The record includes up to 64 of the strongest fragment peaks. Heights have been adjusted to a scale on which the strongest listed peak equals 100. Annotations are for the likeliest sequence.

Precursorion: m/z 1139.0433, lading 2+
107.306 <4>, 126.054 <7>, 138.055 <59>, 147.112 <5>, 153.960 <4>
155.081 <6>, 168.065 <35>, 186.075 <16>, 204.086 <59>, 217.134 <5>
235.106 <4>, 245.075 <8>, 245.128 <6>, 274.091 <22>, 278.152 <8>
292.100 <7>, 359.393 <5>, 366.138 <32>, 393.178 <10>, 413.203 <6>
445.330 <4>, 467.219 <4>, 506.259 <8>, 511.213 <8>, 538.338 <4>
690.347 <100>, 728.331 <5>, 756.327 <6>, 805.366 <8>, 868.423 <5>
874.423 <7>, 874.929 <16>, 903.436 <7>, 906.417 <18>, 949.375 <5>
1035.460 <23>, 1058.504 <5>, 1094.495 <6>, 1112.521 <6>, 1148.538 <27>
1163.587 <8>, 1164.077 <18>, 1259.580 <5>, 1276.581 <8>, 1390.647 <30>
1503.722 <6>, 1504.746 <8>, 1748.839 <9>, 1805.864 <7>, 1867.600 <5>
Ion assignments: 147.112 = y1; 278.152 = y2; 393.178 = y3; 506.259 = y4; 690.347 = y6; 805.366 = y7; 906.417 = y8; 1035.460 = y9; 1148.538 = y10; 1276.581 = y11; 1390.647 = y12; 1503.722 = y13; 874.423 = y15++; 245.075 = b2; 1259.580 = y11-NH3; 511.213 = b5-H2O; 756.327 = b7-NH3; 868.423 = b8-H2O; 155.081 = internal GP; 217.134 = internal PF-CO; 245.128 = internal PF; 413.203 = internal DPSL; 874.929 = y15++ isotope
Interpretation: EDLNGPFLNQLETDPSLDMK isolated at M+1 [strong]
Mods: none; Theoretical neutral mass: 2275.0678 Da; Matched intensity: 48%; Bonds covered: 14 of 19; Source protein: Serine/arginine repetitive matrix protein 2 (SRRM2, Q9UQ35); Precursor neutral mass: 2276.072 Da (M+1 peak); Order not fixed by the main ion series: E1-D2, L3-G5, P6-F7, P15-S16

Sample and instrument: Biological source: Homo sapiens. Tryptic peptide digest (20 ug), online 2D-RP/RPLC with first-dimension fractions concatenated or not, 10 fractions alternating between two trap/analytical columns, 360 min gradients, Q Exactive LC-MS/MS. The sample: fraction: 03. Protease used: trypsin. Dissociation method: HCD.